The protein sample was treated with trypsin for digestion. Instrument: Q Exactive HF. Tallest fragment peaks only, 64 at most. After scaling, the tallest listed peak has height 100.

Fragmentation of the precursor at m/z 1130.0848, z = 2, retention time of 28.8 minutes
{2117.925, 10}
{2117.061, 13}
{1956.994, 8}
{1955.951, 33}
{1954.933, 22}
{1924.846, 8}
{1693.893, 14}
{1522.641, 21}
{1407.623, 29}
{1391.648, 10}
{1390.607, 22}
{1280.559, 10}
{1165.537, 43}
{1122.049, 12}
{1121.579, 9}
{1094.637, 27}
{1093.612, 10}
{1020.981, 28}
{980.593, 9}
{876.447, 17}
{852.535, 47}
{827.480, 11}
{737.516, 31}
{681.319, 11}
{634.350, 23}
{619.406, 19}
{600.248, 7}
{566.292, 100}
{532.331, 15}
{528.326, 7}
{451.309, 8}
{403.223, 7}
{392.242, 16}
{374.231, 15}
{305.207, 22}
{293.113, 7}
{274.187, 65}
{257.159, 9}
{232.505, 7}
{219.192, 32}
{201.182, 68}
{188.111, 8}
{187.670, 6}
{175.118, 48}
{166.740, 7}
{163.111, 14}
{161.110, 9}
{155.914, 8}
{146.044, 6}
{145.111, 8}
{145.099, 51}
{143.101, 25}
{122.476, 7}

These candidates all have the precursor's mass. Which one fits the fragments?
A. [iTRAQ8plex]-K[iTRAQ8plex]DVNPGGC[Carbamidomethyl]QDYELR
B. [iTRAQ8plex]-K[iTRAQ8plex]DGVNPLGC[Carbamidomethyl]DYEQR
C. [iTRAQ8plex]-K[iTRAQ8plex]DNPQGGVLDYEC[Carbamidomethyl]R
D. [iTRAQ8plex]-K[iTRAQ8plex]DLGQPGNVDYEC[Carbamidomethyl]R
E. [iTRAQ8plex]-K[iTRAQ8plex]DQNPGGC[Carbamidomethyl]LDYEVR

Answer: E ([iTRAQ8plex]-K[iTRAQ8plex]DQNPGGC[Carbamidomethyl]LDYEVR). b and y ions matched: 5 for A, 6 for B, 5 for C, 5 for D and 13 for E.

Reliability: confident, 99%
Peaks accounted for: y_1 175.118, y_2-NH3 257.159, y_2 274.187, int. YE 293.113, y_3 403.223, y_4 566.292, y_5 681.319, b_1 737.516, b_2 852.535, b_3 980.593, b_4 1094.637, p-NH3^2+ 1121.579, y_10 1165.537, y_12-NH3 1390.607, y_12 1407.623, y_13 1522.641, b_10 1693.893